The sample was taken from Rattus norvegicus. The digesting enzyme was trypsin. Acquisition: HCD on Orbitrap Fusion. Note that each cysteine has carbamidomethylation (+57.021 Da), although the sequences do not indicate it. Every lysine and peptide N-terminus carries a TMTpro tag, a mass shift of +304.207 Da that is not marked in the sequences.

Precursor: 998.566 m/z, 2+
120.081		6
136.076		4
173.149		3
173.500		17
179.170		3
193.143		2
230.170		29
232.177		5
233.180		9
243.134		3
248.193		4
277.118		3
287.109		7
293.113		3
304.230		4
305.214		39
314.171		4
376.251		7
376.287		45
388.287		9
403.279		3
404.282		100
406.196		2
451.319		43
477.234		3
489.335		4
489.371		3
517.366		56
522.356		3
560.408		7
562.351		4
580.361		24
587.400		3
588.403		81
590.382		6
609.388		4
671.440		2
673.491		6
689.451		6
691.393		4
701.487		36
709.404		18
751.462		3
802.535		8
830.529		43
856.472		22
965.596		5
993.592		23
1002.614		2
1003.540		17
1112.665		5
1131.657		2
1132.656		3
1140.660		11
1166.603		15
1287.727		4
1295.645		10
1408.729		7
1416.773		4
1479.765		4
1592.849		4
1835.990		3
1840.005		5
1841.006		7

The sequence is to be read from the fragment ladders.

For precursor m/z 998.566 and charge 2+: neutral mass 1995.117 Da.

With water plus a proton (19.018) as the starting point, the y ladder from the C-terminus reads:
y1 451.319: +432.301 = K(+304.21)
y2 580.361: +129.042 = E
y3 709.404: +129.043 = E
y4 856.472: +147.068 = F
y5 1003.540: +147.068 = F
y6 1166.603: +163.063 = Y
y7 1295.645: +129.042 = E
y8 1408.729: +113.084 = L/I
y9 1479.765: +71.036 = A
y10 1592.849: +113.084 = L/I
Intact peptide (MH+) less the final y ion: 403.28 = V with the terminal +304.21

b ions, from the N-terminus, starting at a proton (1.007):
b1 404.282: +403.275 = V with the terminal +304.21
b2 517.366: +113.084 = L/I
b3 588.403: +71.037 = A
b4 701.487: +113.084 = L/I
b5 830.529: +129.042 = E
b6 993.592: +163.063 = Y
b7 1140.660: +147.068 = F
b8 1287.727: +147.067 = F
b9 1416.773: +129.046 = E
Beyond the last b ion, up to the whole peptide (MH+, less water): 561.34 = a gap that may be E + K(+304.21) (this step gives no order)

Spectrum assigned to VLAIEYFFEEK (calc. 1995.121 Da). Caveat: nothing in these steps tells L from I.

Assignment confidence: confident, 99%
Peak annotations:
ion	m/z
immonium F	120.081
immonium Y	136.076
IE internal	243.134
FE internal	277.118
EY internal	293.113
cleaved tag	305.214
AIE internal	314.171
a1	376.287
b1	404.282
IEY internal	406.196
y1	451.319
AIEY internal	477.234
a2	489.371
b2	517.366
a3	560.408
y2-H2O	562.351
y2	580.361
b3	588.403
a4	673.491
y3-H2O	691.393
b4	701.487
y3	709.404
a5	802.535
b5	830.529
y4	856.472
a6	965.596
b6	993.592
y5	1003.540
a7	1112.665
b7	1140.660
y6	1166.603
b8	1287.727
y7	1295.645
y8	1408.729
b9	1416.773
y9	1479.765
y10	1592.849